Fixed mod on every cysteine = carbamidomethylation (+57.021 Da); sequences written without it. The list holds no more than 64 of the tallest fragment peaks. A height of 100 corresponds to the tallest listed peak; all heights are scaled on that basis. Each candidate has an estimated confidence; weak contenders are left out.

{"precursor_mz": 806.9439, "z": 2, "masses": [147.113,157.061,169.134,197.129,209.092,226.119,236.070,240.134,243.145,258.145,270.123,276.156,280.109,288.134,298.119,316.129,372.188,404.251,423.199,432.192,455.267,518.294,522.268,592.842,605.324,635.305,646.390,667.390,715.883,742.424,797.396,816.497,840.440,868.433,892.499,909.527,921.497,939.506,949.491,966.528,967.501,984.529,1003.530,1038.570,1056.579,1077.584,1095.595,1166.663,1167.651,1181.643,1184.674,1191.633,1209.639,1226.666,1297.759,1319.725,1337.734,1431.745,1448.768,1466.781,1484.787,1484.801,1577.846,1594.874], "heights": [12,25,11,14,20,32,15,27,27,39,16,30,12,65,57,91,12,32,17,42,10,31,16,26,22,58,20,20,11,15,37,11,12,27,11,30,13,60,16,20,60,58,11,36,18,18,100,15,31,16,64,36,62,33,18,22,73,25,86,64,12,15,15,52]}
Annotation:
147.113: y1
276.156: y2
404.251: y3
518.294: y4
646.390: y5
816.497: y7
1184.674: y10
592.842: y10++
1297.759: y11
742.424: y12++
316.129: b2
797.396: b6
868.433: b7
967.501: b8
1095.595: b9
1209.639: b10
605.324: b10++
1337.734: b11
1466.781: b12
258.145: y2-H2O
1166.663: y10-H2O
1167.651: y10-NH3
298.119: b2-H2O
949.491: b8-H2O
1077.584: b9-H2O
1191.633: b10-H2O
1319.725: b11-H2O
1448.768: b12-H2O
288.134: a2
840.440: a7
939.506: a8
1181.643: a10
243.145: int(KN)
372.188: int(NKE)
667.390: int(PRDAVK)
Likeliest peptide: EWIPRDAVKNKEK - secure
Chemical formula: C72H117N21O21; Calculated mass: 1611.8733 Da; Precursor error: -0.0 ppm; Matched intensity: 66%; Backbone bonds with an ion: 10 of 12; Protein: Translocon-associated protein subunit alpha (trap-1, Q95XT5); Taxon: Caenorhabditis elegans; Measured neutral mass: 1611.873 Da; Termini: one end was not made by the enzyme; Order not fixed by the main ion series: P4-D6

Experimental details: organism=Caenorhabditis elegans. Conditions of this sample: strain: syp-4::ha(ie29); gfp::cosa-1(meIs8); genotype: HA-tagged SYP-4, GFP-tagged COSA-1; material: meiotic nuclei from germline; time: young adult (48 hours after L1); medium: peptone-enriched nematode growth medium with E. coli OP50; treatment: bait: anti-HA antibody (SYP-4::HA); extract: anti-HA immunoprecipitation, in-gel digestion. Digestion enzyme: chymotrypsin.